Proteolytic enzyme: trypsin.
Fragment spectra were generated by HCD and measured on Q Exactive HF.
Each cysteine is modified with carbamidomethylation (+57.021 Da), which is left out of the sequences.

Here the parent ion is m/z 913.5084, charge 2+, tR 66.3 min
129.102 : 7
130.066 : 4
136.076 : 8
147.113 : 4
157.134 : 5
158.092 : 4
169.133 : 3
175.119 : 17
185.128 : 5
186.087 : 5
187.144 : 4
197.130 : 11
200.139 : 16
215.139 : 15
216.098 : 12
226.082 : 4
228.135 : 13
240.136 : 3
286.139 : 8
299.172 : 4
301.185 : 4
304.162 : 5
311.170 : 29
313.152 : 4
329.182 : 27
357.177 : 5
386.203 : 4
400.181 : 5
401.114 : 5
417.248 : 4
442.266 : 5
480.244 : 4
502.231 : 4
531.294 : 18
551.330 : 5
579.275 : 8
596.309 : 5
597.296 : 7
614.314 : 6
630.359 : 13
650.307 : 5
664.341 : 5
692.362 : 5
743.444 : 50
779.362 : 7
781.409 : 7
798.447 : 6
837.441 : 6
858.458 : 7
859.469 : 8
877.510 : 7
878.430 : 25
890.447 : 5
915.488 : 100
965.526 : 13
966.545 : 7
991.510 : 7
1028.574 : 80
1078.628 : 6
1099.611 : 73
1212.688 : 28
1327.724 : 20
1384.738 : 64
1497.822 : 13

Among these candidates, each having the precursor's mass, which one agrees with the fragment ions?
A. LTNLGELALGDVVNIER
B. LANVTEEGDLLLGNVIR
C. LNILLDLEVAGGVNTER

LTNLGELALGDVVNIER (A).

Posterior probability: 0.99
Fragment ions: 158.092 y_1-17; 175.119 y_1; 187.144 a_2; 197.130 b_2-18; 215.139 b_2; 286.139 int(LGD); 301.185 a_3; 304.162 y_2; 311.170 b_3-18; 329.182 b_3; 357.177 int(NIE); 386.203 int(TNLG); 417.248 y_3; 442.266 b_4; 531.294 y_4; 630.359 y_5; 965.526 b_10-17; 1327.724 y_12; 1384.738 y_13; 1497.822 y_14